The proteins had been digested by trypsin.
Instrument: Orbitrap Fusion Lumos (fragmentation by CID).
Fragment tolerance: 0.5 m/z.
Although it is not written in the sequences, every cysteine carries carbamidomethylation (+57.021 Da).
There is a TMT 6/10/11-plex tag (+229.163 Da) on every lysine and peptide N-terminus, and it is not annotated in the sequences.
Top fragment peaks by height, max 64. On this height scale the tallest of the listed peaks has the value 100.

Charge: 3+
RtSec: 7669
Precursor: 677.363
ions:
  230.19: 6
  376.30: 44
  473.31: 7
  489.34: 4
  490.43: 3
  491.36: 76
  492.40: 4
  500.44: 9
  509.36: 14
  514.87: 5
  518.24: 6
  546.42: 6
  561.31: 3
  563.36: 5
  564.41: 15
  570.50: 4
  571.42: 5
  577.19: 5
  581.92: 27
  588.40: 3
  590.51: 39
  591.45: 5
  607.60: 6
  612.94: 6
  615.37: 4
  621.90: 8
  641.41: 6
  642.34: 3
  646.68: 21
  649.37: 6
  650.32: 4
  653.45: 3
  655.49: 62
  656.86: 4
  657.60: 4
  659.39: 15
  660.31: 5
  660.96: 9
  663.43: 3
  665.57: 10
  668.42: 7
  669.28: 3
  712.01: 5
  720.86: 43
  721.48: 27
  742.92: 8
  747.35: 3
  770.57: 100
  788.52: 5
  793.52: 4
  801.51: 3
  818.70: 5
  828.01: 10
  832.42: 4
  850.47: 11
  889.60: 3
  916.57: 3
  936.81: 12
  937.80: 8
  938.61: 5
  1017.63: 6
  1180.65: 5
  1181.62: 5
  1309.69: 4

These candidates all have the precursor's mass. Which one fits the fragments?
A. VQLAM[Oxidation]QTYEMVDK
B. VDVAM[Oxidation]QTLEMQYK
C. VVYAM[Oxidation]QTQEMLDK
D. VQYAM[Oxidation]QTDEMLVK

A, VQLAM[Oxidation]QTYEMVDK. Ion types: b and y; matched: 13 for A, 4 for B, 5 for C and 2 for D.

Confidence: high
Fragment matches:
y1	376.30
y2-H2O	473.31
y2	491.36
y2 isotope	492.40
b7-H2O++	500.44
b7++	509.36
b3	570.50
b8-H2O++	581.92
y3	590.51
y3 isotope	591.45
y8++	621.90
b4	641.41
b4 isotope	642.34
b9-H2O++	646.68
b9++	655.49
b10++	720.86
y4	721.48
b11++	770.57
b5	788.52
b12++	828.01
y5-H2O	832.42
y5	850.47
b6	916.57
b7	1017.63
b8	1180.65
b9	1309.69